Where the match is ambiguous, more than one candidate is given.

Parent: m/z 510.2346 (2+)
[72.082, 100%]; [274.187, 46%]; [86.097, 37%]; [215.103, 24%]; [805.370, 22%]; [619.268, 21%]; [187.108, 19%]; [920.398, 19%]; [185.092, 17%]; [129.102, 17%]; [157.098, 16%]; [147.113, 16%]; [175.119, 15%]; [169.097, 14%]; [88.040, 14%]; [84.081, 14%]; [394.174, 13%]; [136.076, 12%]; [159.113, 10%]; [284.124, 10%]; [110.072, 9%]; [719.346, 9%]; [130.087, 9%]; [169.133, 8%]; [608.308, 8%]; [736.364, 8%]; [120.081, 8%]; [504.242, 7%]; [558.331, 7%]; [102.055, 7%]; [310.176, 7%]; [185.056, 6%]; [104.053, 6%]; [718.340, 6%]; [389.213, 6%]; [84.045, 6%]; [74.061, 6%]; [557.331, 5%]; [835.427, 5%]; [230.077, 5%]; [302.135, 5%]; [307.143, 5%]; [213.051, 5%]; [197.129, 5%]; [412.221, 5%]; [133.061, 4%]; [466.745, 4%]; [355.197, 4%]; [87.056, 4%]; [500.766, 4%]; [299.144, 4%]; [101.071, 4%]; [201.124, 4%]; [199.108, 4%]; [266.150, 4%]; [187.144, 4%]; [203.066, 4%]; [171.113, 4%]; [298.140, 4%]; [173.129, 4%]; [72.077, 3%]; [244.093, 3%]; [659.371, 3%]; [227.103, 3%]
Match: VDSVDDDVR
Estimated probability: 99%
Molecular formula: C40H66N12O19
Calculated monoisotopic mass: 1018.4567 Da
Bond coverage: 8 of 8
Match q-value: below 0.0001
Observed mass: 1018.455 Da
Order taken from the database: none
Marked peaks: 72.082 is imm. V, 274.187 is y_2, 215.103 is b_2, 805.370 is y_7, 619.268 is y_5, 187.108 is a_2, 920.398 is y_8, 175.119 is y_1, 88.040 is imm. D, 284.124 is b_3-18, 504.242 is y_4, 185.056 is internal-DS-18, 718.340 is y_6, 389.213 is y_3, 302.135 is b_3, 203.066 is internal-DS

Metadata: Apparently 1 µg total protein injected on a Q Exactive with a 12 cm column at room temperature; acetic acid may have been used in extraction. The proteins had been digested by trypsin. Precursor fragmentation: HCD.